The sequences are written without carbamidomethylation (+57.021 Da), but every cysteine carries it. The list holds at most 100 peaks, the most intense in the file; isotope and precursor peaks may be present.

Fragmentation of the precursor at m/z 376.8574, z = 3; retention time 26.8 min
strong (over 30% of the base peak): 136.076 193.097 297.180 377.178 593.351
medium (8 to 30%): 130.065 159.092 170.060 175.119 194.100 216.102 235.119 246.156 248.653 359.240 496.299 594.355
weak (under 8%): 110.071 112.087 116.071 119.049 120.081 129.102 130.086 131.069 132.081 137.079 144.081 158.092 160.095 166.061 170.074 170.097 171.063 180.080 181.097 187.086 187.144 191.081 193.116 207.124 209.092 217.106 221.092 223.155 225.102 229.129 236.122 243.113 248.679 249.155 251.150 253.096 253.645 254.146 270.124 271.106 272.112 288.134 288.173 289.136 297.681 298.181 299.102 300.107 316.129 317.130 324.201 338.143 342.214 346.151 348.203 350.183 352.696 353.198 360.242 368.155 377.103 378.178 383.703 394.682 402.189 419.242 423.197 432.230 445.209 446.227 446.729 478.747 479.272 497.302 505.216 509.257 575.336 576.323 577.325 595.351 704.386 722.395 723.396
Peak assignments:
136.076: immonium Y
193.097: a2
593.351: y5
297.180: y5^2+
159.092: immonium W
248.653: y4^2+
359.240: y3
235.119: int. PH
175.119: y1
594.355: y5 iso1
496.299: y4
194.100: a2 iso1
246.156: y2
297.681: y5^2+ iso1
446.227: y7-17^2+
110.071: immonium H
137.079: immonium Y iso1
249.155: y4^2+ iso1
352.696: y6-18^2+
288.134: int. WE-28
316.129: int. WE
446.729: y7-17^2+ iso1
360.242: y3 iso1
722.395: y6
221.092: b2
497.302: y4 iso1
207.124: int. PH-28
160.095: immonium W iso1
576.323: y5-17
353.198: y6-18^2+ iso1
158.092: y1-17
251.150: int. HL
348.203: int. PHL
223.155: int. HL-28
112.087: immonium R-17
236.122: int. PH iso1
342.214: y3-17
704.386: y6-18
298.181: y5^2+ iso2
317.130: int. WE iso1
289.136: int. WE-28 iso1
419.242: int. PHLA
723.396: y6 iso1
229.129: y2-17
479.272: y4-17
577.325: y5-17 iso1
Best match: GYWEPHLAR [0.99]
Calculated mass: 1127.5512 Da; Matched intensity: 72%; Cleavages seen: 7 of 8; From protein: ferroxidase (f5, A0A1S3NXF1); Position in protein: 1756-1764; Organism: Salmo salar; Precursor neutral mass: 1127.550 Da; Order not fixed by the main ion series: G1-Y2

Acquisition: Sampled organism(s): Salmo salar. Sample conditions: material: blood serum. Digest: trypsin. Tandem mass spectra were obtained on Q Exactive by means of HCD fragmentation.